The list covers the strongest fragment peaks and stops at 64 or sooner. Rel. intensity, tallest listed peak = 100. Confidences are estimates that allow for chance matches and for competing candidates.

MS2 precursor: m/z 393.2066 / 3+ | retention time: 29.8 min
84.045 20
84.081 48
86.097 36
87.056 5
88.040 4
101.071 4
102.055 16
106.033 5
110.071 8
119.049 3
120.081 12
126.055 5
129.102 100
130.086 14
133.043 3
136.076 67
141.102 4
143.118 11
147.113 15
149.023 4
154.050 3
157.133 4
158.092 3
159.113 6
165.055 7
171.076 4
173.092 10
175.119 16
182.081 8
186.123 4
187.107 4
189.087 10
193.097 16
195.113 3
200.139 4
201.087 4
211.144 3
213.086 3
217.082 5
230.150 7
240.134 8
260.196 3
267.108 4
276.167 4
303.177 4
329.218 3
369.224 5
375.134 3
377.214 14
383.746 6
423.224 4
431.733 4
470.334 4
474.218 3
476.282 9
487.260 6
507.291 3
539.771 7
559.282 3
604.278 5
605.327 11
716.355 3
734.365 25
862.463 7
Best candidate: VSEKEEVTTR 99%
Modified residues: none; Elemental formula: C48H84N14O20; Precursor mass error: -0.6 ppm; Intensity explained: 31%; Organism: Danio rerio; Precursor neutral mass: 1176.598 Da; Residues whose order the peaks leave open: none
Annotation: imm. E-H2O at 84.045 | imm. K-NH3 at 84.081 | imm. E at 102.055 | y1-NH3 at 158.092 | a2 at 159.113 | y1 at 175.119 | b2 at 187.107 | y2 at 276.167 | y3 at 377.214 | y7-NH3^2 at 423.224 | y7^2 at 431.733 | y4 at 476.282 | y9^2 at 539.771 | y5 at 605.327 | y6-H2O at 716.355 | y6 at 734.365 | y7 at 862.463

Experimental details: Species of origin: Danio rerio. Experimental condition: material: whole larvae; time: 6 days post fertilization. Digestion enzyme: trypsin. Acquired on Q Exactive.